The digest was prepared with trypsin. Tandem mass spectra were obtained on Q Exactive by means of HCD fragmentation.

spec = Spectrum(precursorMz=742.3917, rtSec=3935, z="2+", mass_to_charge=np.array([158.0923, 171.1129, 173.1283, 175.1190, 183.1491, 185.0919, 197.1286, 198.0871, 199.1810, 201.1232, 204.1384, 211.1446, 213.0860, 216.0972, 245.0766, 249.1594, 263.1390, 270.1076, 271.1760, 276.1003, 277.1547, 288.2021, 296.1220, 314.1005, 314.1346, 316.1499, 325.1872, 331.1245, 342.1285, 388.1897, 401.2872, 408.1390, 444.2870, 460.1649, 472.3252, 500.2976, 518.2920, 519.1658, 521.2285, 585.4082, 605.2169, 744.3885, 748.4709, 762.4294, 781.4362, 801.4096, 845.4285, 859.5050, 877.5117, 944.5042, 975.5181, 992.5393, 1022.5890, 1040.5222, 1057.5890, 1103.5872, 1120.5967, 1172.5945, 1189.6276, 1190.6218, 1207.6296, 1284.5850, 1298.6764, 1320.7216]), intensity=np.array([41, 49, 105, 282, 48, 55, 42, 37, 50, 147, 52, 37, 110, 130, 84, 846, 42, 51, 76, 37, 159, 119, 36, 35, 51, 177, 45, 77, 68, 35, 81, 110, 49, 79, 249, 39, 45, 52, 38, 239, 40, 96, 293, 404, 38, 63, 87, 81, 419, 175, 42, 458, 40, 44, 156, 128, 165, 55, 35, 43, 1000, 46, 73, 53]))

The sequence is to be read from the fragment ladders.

For the precursor at m/z 742.3917 in charge state 2+, the neutral mass is 1482.769 Da.

y ladder from the C-terminus, baseline water + proton = 19.018:
y1 175.1190: +156.1012 = R
y2 288.2021: +113.0831 = L/I
y3 401.2872: +113.0851 = L/I
y4 472.3252: +71.0380 = A
y5 585.4082: +113.0830 = L/I
y6 748.4709: +163.0627 = Y
y7 877.5117: +129.0408 = E
y8 992.5393: +115.0276 = D
y9 1120.5967: +128.0574 = Q
y10 1207.6296: +87.0329 = S
y11 1320.7216: +113.0920 = L/I
Whole peptide (MH+) minus the last y ion: 163.05 = Y

The assignment is YISQDEYLALLR, and calculation gives its mass as 1482.772 Da. Telling L from I takes more than these masses.

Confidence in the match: almost certain, 99%
Peak labels: 1207.6296 y10; 249.1594 a2; 992.5393 y8; 877.5117 y7; 748.4709 y6; 175.1190 y1; 472.3252 y4; 585.4082 y5; 1120.5967 y9; 277.1547 b2; 201.1232 internal-IS; 216.0972 internal-SQ; 288.2021 y2; 408.1390 internal-DEY; 173.1283 internal-IS-CO; 245.0766 internal-DE; 859.5050 y7-H2O; 401.2872 y3; 460.1649 internal-SQDE; 331.1245 internal-SQD; 271.1760 y2-NH3; 1320.7216 y11; 1190.6218 y10-H2O 13C; 975.5181 y8-NH3; 158.0923 y1-NH3; 198.0871 internal-SQ-H2O; 1189.6276 y10-H2O